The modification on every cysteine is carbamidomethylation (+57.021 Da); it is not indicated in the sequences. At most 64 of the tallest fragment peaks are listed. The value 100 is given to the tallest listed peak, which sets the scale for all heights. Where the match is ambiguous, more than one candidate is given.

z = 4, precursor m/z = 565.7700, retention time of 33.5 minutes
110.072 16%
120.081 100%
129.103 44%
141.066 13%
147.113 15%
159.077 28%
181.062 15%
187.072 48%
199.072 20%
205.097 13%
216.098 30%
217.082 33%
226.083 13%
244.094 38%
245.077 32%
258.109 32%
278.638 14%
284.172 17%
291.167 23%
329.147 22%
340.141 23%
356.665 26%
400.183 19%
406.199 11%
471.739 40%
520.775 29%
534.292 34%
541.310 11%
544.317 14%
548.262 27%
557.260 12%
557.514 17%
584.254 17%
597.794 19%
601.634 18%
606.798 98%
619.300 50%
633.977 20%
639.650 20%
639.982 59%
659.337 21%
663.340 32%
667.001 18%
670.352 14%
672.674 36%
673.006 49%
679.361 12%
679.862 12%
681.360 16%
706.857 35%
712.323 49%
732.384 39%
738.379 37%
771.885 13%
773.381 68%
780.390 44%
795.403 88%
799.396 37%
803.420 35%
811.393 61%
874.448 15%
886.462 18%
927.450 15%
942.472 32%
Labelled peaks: 147.113: y1, 284.172: y2, 541.310: y4, 670.352: y5, 799.396: y6, 927.450: y7, 520.775: y8++, 606.798: y10++, 663.340: y11++, 706.857: y12++, 780.390: y13++, 601.634: y15+++, 639.982: y16+++, 673.006: y17+++, 244.094: b2, 129.103: y1-H2O, 597.794: y10-H2O++, 226.083: b2-H2O, 216.098: a2, 110.072: immonium H, 120.081: immonium F
Sequence: NEVN[+0.9840]DKFSIGDLQEEEKHK
Match confidence: 0.65
Not ruled out: N[+0.9840]EVNDKFSIGDLQEEEKHK - 0.15; NEVNDKFSIGDLQEEEKHK via the M+1 peak - 0.10
Protein: MAP3K12-binding inhibitory protein 1 (MBIP, Q9NS73); Taxon: Homo sapiens; Observed mass: 2259.051 Da

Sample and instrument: organism=Homo sapiens. The protease used was trypsin. Fragment ions were generated by HCD.